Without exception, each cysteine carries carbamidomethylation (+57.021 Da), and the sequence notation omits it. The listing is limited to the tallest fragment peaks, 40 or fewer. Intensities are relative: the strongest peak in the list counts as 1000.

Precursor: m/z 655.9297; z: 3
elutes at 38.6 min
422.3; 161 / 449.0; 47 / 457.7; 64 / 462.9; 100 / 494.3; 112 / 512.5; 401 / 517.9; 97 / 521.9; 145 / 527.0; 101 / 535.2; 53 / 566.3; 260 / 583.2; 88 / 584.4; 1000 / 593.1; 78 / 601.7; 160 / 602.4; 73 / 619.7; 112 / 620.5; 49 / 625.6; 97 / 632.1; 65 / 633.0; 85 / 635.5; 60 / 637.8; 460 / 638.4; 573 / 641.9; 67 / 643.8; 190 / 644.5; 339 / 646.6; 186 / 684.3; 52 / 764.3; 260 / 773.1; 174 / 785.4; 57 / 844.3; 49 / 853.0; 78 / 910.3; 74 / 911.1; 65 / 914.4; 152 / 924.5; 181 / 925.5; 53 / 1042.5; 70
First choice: CLDHGTTEQCDNLCDK
Assignment confidence: 0.99
Modifications: only the fixed ones
Chemical formula: C75H120N24O32S3
Precursor mass error: +0.5 ppm
Share of listed intensity explained: 34%
Backbone bonds with an ion: 10 of 15
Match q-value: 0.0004
Protein: Pumilio homology domain family member 4 (PUF4, P25339)
Protein's organism: Saccharomyces cerevisiae
Order not shown by the fragments: C1-G5, D11-N12
Peak assignments: 422.3 (y3), 535.2 (y4), 764.3 (y6), 924.5 (y7), 462.9 (y7++), 527.0 (y8++), 641.9 (y10++), 583.2 (b5), 684.3 (b6), 785.4 (b7), 914.4 (b8), 457.7 (b8++), 1042.5 (b9), 521.9 (b9++), 601.7 (b10++), 773.1 (b13++), 853.0 (b14++), 910.3 (b15++), 517.9 (y8-H2O++), 925.5 (y7 isotope)

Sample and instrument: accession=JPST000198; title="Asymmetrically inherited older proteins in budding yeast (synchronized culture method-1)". Sample species: Saccharomyces cerevisiae. Recorded for this sample: material: mother cells; treatment: alpha-factor synchronization; time: one cell cycle after G1 release; fraction: fraction 3. The digesting enzyme was trypsin. The peptides were measured on LTQ Orbitrap. The fragment scans are low resolution (about ±0.5 m/z).